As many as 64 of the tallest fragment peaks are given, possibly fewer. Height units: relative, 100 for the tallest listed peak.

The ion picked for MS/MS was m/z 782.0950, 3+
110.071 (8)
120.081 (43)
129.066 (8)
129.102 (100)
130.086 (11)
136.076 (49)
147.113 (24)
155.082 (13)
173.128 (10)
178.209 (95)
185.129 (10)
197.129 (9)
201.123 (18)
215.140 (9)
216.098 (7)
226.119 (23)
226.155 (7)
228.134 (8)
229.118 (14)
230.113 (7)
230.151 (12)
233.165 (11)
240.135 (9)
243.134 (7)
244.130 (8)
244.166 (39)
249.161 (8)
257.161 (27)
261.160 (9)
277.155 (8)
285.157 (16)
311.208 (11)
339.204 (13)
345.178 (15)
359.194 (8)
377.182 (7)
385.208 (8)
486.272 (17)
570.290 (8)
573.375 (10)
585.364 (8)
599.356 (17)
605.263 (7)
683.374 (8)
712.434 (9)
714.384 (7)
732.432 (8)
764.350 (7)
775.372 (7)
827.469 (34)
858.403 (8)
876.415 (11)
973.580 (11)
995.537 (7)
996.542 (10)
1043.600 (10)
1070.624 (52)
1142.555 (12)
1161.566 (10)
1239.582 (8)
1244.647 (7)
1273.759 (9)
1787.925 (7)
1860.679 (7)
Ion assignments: -
What it could be: unassigned
Neutral mass: 2343.263 Da

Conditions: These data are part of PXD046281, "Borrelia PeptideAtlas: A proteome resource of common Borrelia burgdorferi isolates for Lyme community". Taxonomy: Borreliella burgdorferi. Experimental condition: run type: fraction series; strain: B31-5A4; extract: total proteome, high pH reversed-phase fractionation; fraction: fraction 7.